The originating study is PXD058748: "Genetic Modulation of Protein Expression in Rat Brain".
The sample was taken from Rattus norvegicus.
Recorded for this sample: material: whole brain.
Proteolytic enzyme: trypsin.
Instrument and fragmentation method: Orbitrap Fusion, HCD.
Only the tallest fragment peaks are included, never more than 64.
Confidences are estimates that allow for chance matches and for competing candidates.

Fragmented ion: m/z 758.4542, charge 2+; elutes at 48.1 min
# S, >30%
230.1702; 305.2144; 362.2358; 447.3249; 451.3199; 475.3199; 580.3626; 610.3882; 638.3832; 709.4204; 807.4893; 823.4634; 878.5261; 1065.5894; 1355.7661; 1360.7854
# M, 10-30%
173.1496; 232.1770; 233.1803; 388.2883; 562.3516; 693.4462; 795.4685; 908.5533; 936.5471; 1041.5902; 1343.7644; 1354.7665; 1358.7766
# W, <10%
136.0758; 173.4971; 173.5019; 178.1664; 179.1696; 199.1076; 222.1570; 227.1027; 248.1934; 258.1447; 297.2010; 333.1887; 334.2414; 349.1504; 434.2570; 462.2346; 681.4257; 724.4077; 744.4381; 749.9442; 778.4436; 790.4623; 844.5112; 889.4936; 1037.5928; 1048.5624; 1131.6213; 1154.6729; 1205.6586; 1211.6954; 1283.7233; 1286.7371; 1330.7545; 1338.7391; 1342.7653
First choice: [+304.2071]-GLNAYLEK[+304.2071]
ID confidence: 95%
Formula: C57[13C]14H116N12[15N]4O19
Theoretical neutral mass: 1514.8954 Da
Precursor error: -1.0 ppm
Intensity explained: 52%
Cleavages seen: 5 of 7
Organism: Rattus norvegicus
Neutral mass: 1514.894 Da
Order not shown by the fragments: N3-Y5
Identified fragments: 451.3199: y1+; 580.3626: y2+; 693.4462: y3+; 1041.5902: y6+; 1154.6729: y7+; 362.2358: b1+; 475.3199: b2+; 823.4634: b5+; 936.5471: b6+; 1065.5894: b7+; 562.3516: y2-H2O+; 1048.5624: b7-NH3+; 334.2414: a1+; 447.3249: a2+; 795.4685: a5+; 908.5533: a6+; 1037.5928: a7+; 749.9442: p-NH3++; 349.1504: internal NAY; 462.2346: internal LNAY; 136.0758: immonium Y; 305.2144: intact tag